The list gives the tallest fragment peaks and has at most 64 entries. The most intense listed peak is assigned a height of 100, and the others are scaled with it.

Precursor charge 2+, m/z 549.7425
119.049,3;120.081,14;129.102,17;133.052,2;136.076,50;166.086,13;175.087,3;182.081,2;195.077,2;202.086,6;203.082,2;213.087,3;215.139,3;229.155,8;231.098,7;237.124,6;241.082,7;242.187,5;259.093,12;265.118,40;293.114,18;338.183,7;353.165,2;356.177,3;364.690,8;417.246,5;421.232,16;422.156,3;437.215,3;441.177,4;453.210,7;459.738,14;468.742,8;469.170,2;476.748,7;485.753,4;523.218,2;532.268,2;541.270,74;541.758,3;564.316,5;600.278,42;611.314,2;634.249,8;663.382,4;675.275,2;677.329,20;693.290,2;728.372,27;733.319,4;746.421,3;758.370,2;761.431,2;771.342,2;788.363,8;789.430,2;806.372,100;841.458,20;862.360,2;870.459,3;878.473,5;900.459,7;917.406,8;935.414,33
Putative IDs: {"YEEEMREL": "99%"}
Precursor error: +0.5 ppm
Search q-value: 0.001
Source protein: Vimentin (VIM, P08670)
Location: 150-157
Organism: Homo sapiens
Precursor neutral mass: 1097.470 Da
What each peak is:
136.076  imm. Y
265.118  a2
293.114  b2
417.246  y3
422.156  b3
677.329  y5
788.363  y6-H2O
806.372  y6
917.406  y7-H2O
935.414  y7
Likely interfering peptide: EELKFDRY, charge 2, m/z 550.28; its peaks: y1 182.081, b2 259.093, y2 338.183, y3 453.210, y4 600.278, y5 728.372, y6 841.458

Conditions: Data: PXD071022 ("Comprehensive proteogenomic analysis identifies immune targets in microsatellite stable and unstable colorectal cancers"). Sample origin: Homo sapiens. These peptides were analyzed without prior protease digestion. Source instrument: Orbitrap Ascend.